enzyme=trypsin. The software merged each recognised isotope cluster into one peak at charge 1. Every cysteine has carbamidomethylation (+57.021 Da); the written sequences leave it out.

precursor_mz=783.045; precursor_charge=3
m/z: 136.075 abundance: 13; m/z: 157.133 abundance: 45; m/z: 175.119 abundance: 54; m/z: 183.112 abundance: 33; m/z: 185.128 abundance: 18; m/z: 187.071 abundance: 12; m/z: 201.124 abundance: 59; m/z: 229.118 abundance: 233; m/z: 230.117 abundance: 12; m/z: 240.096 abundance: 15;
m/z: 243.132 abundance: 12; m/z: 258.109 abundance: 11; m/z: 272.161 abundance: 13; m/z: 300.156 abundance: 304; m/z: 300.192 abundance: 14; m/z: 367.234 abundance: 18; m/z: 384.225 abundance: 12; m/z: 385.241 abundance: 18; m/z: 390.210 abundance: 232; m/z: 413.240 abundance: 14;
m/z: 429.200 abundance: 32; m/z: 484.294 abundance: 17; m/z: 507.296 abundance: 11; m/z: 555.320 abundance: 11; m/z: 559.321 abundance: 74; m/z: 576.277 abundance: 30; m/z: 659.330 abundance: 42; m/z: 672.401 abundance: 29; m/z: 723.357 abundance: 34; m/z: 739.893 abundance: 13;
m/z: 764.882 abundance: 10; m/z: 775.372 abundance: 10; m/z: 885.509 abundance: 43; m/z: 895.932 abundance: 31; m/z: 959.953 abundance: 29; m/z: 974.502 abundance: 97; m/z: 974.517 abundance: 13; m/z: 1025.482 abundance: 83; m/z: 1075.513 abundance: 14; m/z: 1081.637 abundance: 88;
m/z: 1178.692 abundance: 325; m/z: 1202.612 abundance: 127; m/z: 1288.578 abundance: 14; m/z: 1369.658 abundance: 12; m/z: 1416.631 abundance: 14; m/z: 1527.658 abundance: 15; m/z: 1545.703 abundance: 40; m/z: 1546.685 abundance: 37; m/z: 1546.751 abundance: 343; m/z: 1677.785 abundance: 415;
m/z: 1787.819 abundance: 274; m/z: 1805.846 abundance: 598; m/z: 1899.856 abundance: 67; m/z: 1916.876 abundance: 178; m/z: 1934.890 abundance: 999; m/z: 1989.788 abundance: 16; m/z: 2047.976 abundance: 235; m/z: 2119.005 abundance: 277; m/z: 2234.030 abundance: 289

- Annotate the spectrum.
  175.119 is y1 +R, 390.210 is y3 +SQ, 576.277 is y5 +AD, 974.502 is y8 +REL, 1202.612 is y10 +LD, 659.330 is y11²⁺ +D, 723.357 is y12²⁺ +Q, 1546.751 is y13 +T, 1677.785 is y14 +M, 1805.846 is y15 +Q, 1934.890 is y16 +E, 2047.976 is y17 +L, 2119.005 is y18 +A, 2234.030 is y19 +D, 229.118 is b2 +LD, 300.156 is b3 +A, 413.240 is b4 +L, 1916.876 is y16-H2O, 201.124 is a2, 272.161 is a3, 157.133 is int. AL-CO, 185.128 is int. AL, 187.071 is int. DA, 240.096 is int. EQ-H2O, 243.132 is int. LE, 258.109 is int. EQ, 429.200 is int. DALE

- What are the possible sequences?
  LDALEQMTQDLDRELADSQR - 99%

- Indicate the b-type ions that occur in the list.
  b2, b3 and b4.